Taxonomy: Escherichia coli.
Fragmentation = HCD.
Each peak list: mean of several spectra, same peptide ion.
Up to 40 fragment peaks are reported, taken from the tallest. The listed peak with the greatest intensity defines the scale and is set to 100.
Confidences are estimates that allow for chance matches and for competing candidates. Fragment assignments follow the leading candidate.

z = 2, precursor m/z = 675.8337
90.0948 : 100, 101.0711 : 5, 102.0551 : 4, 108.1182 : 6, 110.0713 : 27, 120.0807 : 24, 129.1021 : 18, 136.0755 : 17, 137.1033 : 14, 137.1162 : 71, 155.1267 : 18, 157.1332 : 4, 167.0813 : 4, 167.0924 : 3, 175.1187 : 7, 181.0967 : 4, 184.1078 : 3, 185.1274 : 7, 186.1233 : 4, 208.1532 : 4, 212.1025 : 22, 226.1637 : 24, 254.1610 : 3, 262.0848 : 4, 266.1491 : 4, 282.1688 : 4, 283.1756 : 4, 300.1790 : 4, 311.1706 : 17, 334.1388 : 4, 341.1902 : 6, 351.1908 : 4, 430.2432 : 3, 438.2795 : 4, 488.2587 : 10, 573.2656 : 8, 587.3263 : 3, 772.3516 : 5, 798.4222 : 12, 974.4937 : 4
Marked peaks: 155.1267 = y1 +K(+8), 226.1637 = y2 +A, 341.1902 = y3 +D, 488.2587 = y4 +F, 587.3263 = y5 +V, 351.1908 = y6^2 +N, 798.4222 = y7 +P, 137.1162 = y1-18, 208.1532 = y2-18, 311.1706 = int(PNV), 334.1388 = int(FDA), 573.2656 = int(PNVFD), 120.0807 = immonium F, 136.0755 = immonium Y
Call: KYC(cam)TPNVFDAK(+8) (confidence 99%)
Order taken from the database: K1-T4